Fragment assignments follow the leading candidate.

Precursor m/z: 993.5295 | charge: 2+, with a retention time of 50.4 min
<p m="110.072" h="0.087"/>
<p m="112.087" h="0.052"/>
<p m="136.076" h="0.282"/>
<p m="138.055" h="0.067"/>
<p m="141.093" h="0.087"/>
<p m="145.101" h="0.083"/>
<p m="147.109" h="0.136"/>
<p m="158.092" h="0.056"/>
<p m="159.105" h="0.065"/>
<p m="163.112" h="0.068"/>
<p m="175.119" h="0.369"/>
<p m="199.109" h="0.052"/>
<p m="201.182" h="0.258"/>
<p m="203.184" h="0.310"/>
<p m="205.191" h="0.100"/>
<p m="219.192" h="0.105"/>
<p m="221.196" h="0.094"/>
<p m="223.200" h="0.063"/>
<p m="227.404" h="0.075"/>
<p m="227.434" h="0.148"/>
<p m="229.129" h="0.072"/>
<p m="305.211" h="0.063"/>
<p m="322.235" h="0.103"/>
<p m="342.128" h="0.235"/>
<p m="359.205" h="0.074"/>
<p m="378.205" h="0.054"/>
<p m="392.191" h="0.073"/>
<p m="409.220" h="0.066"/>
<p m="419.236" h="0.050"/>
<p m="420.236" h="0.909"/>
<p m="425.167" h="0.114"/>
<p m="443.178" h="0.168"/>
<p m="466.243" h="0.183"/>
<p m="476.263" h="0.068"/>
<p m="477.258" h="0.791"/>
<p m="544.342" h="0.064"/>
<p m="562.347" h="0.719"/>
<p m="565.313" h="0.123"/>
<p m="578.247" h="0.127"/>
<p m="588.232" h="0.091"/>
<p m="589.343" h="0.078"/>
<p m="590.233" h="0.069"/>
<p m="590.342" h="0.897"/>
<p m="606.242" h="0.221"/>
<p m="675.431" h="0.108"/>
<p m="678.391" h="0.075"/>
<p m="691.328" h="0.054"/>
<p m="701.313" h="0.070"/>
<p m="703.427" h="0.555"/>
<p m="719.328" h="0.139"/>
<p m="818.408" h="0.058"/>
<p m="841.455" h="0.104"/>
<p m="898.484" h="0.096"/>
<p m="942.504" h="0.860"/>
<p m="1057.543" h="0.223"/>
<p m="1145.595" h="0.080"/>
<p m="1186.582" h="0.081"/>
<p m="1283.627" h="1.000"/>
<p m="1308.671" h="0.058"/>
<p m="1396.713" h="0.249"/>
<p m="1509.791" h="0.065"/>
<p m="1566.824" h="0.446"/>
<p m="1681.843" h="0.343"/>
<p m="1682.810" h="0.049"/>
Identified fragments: 175.119 y1 +R | 409.220 y3 +YA | 466.243 y4 +G | 565.313 y5 +V | 678.391 y6 +I | 841.455 y7 +Y | 942.504 y8 +T | 1057.543 y9 +D | 1186.582 y10 +E | 1283.627 y11 +P | 1396.713 y12 +L | 1509.791 y13 +L | 1566.824 y14 +G | 420.236 b1 +[iTRAQ8plex]-D | 477.258 b2 +G | 590.342 b3 +L | 703.427 b4 +L | 1145.595 b8 | 1308.671 b9 +Y | 158.092 y1-NH3 | 229.129 y2-NH3 | 392.191 y3-NH3 | 562.347 a3 | 675.431 a4 | 342.128 internal PED | 378.205 internal TYI | 443.178 internal PEDT | 606.242 internal PEDTY | 719.328 internal PEDTYI | 112.087 imm. R-NH3 | 136.076 imm. Y | 305.211 cleaved tag
Peptide: [iTRAQ8plex]-DGLLPEDTYIVGYAR
Reliability: 0.99
Modified residues: an iTRAQ 8-plex tag on the N-terminus
Calculated mass: 1985.0413 Da
Error: +1.6 ppm
Share of listed intensity explained: 74%
Cleavages seen: 13 of 14
Protein match: Glucose-6-phosphate 1-dehydrogenase (G6PD, A0A452ENU2)
Precursor neutral mass: 1985.044 Da
Order not fixed by the main ion series: Y13-A14

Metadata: Taxon: Capra hircus. Sample details: strain: Anhui white goat; material: ovary; itraq mix: prepubertal and pubertal ovaries. Digested with trypsin. Source instrument: Q Exactive HF.